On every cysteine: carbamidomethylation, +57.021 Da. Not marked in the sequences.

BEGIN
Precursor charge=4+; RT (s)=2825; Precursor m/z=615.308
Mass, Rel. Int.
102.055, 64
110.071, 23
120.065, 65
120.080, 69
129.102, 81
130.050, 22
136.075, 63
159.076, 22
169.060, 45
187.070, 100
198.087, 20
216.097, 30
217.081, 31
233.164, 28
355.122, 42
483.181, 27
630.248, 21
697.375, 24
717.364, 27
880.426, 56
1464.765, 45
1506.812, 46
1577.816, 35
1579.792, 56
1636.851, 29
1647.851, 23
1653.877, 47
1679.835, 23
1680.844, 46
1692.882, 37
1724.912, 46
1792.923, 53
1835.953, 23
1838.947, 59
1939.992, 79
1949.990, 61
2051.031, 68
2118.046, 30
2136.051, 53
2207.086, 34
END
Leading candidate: EGGEQFIDAAKIIRHPNYNANT
Conf.: tentative
Peak labels:
a1: 102.06
immonium H: 110.07
y1: 120.07
immonium F: 120.08
immonium Y: 136.08
a2: 159.08
b2-H2O: 169.06
b2: 187.07
a3: 216.10
y2-NH3: 217.08
b4-H2O: 355.12
b5-H2O: 483.18
b6-H2O: 630.25
b15-H2O: 1647.85
y15-H2O: 1679.84
y15-NH3: 1680.84
y16-H2O: 1792.92
y17-H2O: 1939.99
b19-H2O: 2136.05
b20-H2O: 2207.09

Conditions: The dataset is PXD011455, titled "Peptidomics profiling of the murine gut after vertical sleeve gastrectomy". The sample under study is from Mus musculus. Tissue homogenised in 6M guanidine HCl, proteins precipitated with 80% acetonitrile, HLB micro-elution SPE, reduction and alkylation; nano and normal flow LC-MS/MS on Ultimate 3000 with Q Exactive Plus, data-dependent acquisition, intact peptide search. Recorded for this sample: extract: 80% acetonitrile supernatant, HLB solid phase extraction, reduced and alkylated peptides. Data were acquired on peptides that had not been treated with a protease.